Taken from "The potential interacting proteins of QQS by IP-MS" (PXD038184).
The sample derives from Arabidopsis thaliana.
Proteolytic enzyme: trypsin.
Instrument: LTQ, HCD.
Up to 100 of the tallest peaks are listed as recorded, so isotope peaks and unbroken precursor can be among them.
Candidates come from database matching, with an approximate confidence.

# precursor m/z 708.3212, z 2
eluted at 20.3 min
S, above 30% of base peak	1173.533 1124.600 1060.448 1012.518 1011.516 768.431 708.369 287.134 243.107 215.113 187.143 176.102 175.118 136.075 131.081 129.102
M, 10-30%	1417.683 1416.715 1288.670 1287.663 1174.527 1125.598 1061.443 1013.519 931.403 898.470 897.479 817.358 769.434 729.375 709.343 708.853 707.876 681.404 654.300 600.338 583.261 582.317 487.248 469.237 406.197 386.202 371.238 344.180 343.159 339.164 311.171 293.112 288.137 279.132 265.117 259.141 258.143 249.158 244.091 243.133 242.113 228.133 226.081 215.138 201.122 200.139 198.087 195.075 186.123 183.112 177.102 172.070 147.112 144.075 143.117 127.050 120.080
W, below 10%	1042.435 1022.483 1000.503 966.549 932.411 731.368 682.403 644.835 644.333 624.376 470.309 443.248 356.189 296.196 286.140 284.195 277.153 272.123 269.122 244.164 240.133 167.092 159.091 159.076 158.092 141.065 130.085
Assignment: (cam)-NALENYAYNMR (confidence 75%) or something else (confidence 25%)
Fragment annotation:
| m/z | ion |
|---|---|
| 243.11 | b2 |
| 136.08 | imm. Y |
| 215.11 | a2 |
| 1060.45 | y8 |
| 1173.53 | y9 |
| 175.12 | y1 |
| 931.40 | y7 |
| 654.30 | y5 |
| 172.07 | b1 |
| 817.36 | y6 |
| 226.08 | b2-NH3 |
| 1174.53 | y9 M+1 |
| 144.08 | a1 |
| 1061.44 | y8 M+1 |
| 583.26 | y4 |
| 339.16 | b3-NH3 |
| 158.09 | y1-NH3 |
| 932.41 | y7 M+1 |
| 1042.44 | y8-H2O |
| 356.19 | b3 |